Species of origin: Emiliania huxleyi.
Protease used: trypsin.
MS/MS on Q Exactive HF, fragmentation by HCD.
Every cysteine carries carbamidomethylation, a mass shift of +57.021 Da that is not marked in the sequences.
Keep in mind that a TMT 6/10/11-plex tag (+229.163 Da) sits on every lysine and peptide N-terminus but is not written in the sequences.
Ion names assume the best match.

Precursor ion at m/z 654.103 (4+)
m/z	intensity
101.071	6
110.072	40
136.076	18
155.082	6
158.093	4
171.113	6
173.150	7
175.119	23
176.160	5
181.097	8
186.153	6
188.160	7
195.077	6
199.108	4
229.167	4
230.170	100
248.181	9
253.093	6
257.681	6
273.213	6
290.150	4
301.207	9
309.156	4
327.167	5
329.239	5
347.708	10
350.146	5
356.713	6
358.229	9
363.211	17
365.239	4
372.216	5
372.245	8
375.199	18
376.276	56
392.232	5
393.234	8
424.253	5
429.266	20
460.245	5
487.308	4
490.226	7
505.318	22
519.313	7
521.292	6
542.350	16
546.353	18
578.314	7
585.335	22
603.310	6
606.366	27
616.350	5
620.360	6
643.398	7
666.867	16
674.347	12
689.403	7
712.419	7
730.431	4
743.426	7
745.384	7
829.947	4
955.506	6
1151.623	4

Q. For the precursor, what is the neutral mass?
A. The neutral mass is 2612.383 Da, from (m/z − 1.00728) × 4.

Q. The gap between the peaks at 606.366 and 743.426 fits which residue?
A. The separation is 137.060, consistent with histidine (H) at residue mass 137.059.

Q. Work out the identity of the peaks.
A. y1 +K 376.276, y2 +E 505.318, y3 +T 606.366, y4 +H 743.426, y4++ 372.216, y6 +PD 955.506, b1 +Y 393.234, b2 +Q 521.292, b3 +G 578.314, b5++ +IR 424.253, b9++ 585.335, b10++ +Y 666.867, b13++ +PTQ 829.947, y2-H2O 487.308, y4-H2O++ 363.211, a1 365.239, int(PTQ-H2O) 309.156, int(PTQ) 327.167, int(PDH) 350.146, Imm-Q 101.071, Imm-H 110.072, Imm-Y 136.076, tag ion 230.170

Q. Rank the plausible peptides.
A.
1) YQGIRPAPGYPTQPDHTEK (confidence 0.99)